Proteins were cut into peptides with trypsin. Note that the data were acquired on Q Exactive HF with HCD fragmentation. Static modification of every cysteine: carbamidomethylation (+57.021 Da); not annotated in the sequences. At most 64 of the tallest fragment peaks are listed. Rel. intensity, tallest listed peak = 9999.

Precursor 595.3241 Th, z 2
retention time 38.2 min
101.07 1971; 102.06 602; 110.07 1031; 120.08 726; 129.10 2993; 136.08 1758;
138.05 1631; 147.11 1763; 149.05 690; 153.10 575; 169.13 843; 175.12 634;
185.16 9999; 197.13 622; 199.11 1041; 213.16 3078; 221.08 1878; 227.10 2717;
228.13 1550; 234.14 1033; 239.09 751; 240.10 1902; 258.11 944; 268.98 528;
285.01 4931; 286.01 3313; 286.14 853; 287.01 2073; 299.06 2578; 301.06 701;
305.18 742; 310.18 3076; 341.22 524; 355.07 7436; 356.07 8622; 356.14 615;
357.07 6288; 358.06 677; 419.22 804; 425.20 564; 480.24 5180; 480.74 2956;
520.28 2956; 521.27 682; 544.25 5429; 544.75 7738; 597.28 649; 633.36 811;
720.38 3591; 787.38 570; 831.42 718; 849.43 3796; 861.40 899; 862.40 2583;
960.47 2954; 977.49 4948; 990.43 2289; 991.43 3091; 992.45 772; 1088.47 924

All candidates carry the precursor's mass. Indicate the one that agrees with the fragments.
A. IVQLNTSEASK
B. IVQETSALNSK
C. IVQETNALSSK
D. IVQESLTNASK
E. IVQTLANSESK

Pick D, IVQESLTNASK. Matched b and y ions per candidate: 7 for A, 8 for B, 8 for C, 11 for D and 6 for E.

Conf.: 0.99
Ions assigned: 147.11 [y(1)] | 234.14 [y(2)] | 305.18 [y(3)] | 419.22 [y(4)] | 520.28 [y(5)] | 633.36 [y(6)] | 720.38 [y(7)] | 849.43 [y(8)] | 977.49 [y(9)] | 213.16 [b(2)] | 341.22 [b(3)] | 129.10 [y(1)-H2O] | 831.42 [y(8)-H2O] | 960.47 [y(9)-NH3] | 480.24 [y(9)-H2O(2+)] | 480.74 [y(9)-NH3(2+)] | 185.16 [a(2)] | 101.07 [imm(Q)] | 102.06 [imm(E)]